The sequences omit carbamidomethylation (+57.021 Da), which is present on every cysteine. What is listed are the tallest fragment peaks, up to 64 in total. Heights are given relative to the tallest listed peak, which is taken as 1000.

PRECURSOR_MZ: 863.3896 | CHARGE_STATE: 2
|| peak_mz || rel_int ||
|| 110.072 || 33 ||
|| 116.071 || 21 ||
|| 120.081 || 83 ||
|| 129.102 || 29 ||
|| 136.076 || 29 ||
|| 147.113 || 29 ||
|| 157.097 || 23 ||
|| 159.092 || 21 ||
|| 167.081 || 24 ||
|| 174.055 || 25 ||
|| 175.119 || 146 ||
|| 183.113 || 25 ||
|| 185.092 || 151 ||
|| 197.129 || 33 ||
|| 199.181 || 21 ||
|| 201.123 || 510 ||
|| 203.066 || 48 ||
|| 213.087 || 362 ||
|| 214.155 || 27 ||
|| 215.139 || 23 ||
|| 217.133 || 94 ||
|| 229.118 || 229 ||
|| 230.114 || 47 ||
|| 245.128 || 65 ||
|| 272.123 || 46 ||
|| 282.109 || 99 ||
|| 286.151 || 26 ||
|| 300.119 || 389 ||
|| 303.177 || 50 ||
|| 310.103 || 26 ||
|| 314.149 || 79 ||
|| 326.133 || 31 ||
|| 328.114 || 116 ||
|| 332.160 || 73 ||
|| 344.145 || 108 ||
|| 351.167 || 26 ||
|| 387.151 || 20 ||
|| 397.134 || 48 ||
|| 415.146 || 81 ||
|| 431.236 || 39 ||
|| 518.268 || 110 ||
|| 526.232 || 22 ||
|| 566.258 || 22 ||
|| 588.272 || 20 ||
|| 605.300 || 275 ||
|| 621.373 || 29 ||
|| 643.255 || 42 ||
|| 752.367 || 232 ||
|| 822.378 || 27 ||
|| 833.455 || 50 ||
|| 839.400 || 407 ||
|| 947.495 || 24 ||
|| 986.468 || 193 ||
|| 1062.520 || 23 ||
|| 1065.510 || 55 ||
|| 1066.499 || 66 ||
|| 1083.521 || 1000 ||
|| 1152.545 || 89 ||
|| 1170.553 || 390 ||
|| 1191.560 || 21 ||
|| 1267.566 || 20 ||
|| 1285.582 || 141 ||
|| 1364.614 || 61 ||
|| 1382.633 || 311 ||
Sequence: DLDPDSPFSFSSQQR
Chance of being right: 0.99
Other candidates: none close
PTMs: none | Molecular formula: C74H108N20O28 | Monoisotopic mass: 1724.7642 Da | Mass error: +0.3 ppm | Matched intensity: 90% | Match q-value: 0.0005 | Observed mass: 1724.765 Da | Order taken from the database: D1-L2
Ion assignments: 175.119 y1, 303.177 y2, 431.236 y3, 518.268 y4, 605.300 y5, 752.367 y6, 839.400 y7, 986.468 y8, 1083.521 y9, 1170.553 y10, 1285.582 y11, 1382.633 y12, 229.118 b2, 344.145 b3, 643.255 b6, 286.151 y2-NH3, 588.272 y5-NH3, 822.378 y7-NH3, 1065.510 y9-H2O, 1066.499 y9-NH3, 1152.545 y10-H2O, 1267.566 y11-H2O, 1364.614 y12-H2O, 326.133 b3-H2O, 201.123 a2, 157.097 SP-CO internal, 167.081 SP-H2O internal, 185.092 SP internal, 203.066 DS internal, 213.087 DP internal, 217.133 PF-CO internal, 245.128 PF internal, 282.109 PDS-H2O internal, 300.119 PDS internal, 314.149 SPF-H2O internal, 328.114 DPD internal, 332.160 SPF internal, 415.146 DPDS internal, 566.258 PFSFS internal, 120.081 F immonium

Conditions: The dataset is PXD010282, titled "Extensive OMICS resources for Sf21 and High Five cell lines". Species listed for the study: Spodoptera frugiperda and Trichoplusia ni. Recorded for this sample: strain: Sf21; material: cells; extract: tryptic peptides, high pH reversed-phase prefractionated; method: MaxQuant Andromeda peak list, HCD FTMS. Proteins were proteolysed with trypsin. The software merged each recognised isotope cluster into one peak at charge 1.